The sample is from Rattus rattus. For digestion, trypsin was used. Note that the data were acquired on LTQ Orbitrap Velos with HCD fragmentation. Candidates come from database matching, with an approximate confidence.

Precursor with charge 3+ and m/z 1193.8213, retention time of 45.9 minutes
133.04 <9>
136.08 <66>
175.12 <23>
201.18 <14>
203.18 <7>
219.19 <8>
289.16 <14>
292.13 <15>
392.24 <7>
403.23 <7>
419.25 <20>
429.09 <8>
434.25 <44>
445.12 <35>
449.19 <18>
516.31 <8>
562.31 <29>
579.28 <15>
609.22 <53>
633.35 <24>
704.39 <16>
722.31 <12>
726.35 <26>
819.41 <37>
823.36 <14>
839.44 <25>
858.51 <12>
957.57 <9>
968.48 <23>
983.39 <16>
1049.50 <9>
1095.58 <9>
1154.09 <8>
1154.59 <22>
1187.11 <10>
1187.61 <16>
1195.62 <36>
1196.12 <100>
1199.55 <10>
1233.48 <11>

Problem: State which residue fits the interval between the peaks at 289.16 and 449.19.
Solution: Measured gap 160.03 versus residue mass 160.03: a match to cysteine (C) with carbamidomethylation.

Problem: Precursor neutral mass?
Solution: It is 3578.442 Da, since (m/z − 1.00728) × 3 gives that value.

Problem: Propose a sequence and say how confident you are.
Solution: {"[+304.2054]-NC[+57.0215]FLEC[+57.0215]AYQYDDDGYQSYC[+57.0215]TIC[+57.0215]C[+57.0215]GGR": 0.99}

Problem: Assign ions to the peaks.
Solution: 175.12 = y1; 289.16 = y3; 449.19 = y4; 609.22 = y5; 722.31 = y6; 823.36 = y7; 983.39 = y8; 1233.48 = y10; 419.25 = b1; 579.28 = b2; 726.35 = b3; 839.44 = b4; 968.48 = b5; 1199.55 = b7; 292.13 = internal YQ; 133.04 = Imm-C(cam); 136.08 = Imm-Y